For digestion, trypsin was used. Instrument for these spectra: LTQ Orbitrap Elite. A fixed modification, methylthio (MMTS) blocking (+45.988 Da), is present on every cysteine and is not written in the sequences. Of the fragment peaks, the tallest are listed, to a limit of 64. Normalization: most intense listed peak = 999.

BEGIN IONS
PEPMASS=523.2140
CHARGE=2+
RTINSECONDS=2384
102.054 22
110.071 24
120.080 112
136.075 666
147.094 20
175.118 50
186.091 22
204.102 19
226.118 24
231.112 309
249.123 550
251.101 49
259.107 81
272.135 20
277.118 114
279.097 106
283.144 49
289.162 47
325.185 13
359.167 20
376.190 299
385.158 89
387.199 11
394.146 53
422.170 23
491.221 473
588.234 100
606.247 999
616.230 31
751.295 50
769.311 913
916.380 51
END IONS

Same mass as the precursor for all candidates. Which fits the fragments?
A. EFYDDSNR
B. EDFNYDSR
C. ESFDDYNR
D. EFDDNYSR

A, that is, EFYDDSNR. Matched b and y ions stand at 9 for A, 2 for B, 3 for C and 5 for D.

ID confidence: 99%
Annotation: y5 = 606.247, y6 = 769.311, immonium Y = 136.075, a2 = 249.123, y4 = 491.221, y3 = 376.190, b2 = 277.118, immonium F = 120.080, YD internal = 279.097, y5-H2O = 588.234, y6²⁺ = 385.158, b2-H2O = 259.107, y7 = 916.380, y6-H2O = 751.295, y1 = 175.118, YD-CO internal = 251.101, y2 = 289.162, b3-H2O = 422.170, a1 = 102.054, y3-NH3 = 359.167, y2-NH3 = 272.135